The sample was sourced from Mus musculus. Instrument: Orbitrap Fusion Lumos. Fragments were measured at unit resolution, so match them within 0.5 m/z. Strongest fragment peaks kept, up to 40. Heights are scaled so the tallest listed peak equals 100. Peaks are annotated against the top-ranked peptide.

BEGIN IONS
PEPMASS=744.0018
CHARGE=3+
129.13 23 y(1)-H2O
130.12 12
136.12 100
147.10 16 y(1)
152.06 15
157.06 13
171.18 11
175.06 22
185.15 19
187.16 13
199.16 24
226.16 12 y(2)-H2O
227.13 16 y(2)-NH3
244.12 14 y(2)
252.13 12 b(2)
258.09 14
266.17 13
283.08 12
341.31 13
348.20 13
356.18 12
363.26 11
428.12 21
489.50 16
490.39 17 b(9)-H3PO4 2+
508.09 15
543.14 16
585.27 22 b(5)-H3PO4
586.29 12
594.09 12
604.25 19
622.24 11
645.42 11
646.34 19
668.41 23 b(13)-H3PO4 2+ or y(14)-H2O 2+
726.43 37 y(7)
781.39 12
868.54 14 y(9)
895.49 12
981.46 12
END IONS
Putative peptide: NHS(ph)PS(ph)PPVTPTSAAPNLASPK
Est. probability: 0.50
Next best: NHS(ph)PSPPVT(ph)PTSAAPNLASPK, probability 0.20; NHSPS(ph)PPVT(ph)PTSAAPNLASPK, probability 0.15
From protein: NHS-like protein 1 (Nhsl1, Q8CAF4)
Protein positions: 1371-1391
Protein's organism: Mus musculus
Measured neutral mass: 2228.984 Da